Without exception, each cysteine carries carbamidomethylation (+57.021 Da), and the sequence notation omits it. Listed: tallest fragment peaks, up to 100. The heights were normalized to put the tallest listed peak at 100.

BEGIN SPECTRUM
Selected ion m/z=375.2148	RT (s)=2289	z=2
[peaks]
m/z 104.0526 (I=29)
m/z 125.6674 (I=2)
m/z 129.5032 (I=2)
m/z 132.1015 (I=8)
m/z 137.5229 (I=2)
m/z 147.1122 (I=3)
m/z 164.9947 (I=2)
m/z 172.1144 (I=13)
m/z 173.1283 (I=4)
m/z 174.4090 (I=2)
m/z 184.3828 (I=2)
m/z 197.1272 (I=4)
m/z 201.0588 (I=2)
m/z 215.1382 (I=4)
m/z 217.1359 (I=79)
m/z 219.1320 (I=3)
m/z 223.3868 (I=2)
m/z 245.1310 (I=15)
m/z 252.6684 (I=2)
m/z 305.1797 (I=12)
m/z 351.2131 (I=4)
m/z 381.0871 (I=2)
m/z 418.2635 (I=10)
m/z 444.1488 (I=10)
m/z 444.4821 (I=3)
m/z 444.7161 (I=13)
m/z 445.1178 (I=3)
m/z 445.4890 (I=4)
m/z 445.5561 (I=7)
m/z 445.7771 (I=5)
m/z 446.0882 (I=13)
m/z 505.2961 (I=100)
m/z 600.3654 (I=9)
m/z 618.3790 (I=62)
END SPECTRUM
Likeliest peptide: MLSLGTK
Assignment confidence: 0.99
Next best: nothing close
Modifications: none
Chemical formula: C32H60N8O10S
Precursor mass error: -0.4 ppm
Backbone bonds with an ion: 5 of 6
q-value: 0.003
Observed mass: 748.415 Da
Cleavage: one end was not made by the enzyme
Residues whose order the peaks leave open: G5-T6
Ion assignments: 505.2961: y5, 217.1359: a2, 618.3790: y6, 104.0526: M immonium, 245.1310: b2, 305.1797: y3, 418.2635: y4, 600.3654: y6-18, 147.1122: y1

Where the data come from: The material is from Homo sapiens. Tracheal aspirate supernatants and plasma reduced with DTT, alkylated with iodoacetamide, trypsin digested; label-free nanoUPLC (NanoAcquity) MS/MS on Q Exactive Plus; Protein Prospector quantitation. Recorded for this sample: material: tracheal aspirate; clinical group: intubated premature infant with lung injury. Peptides were generated by digestion with trypsin. MS/MS fragmentation: HCD.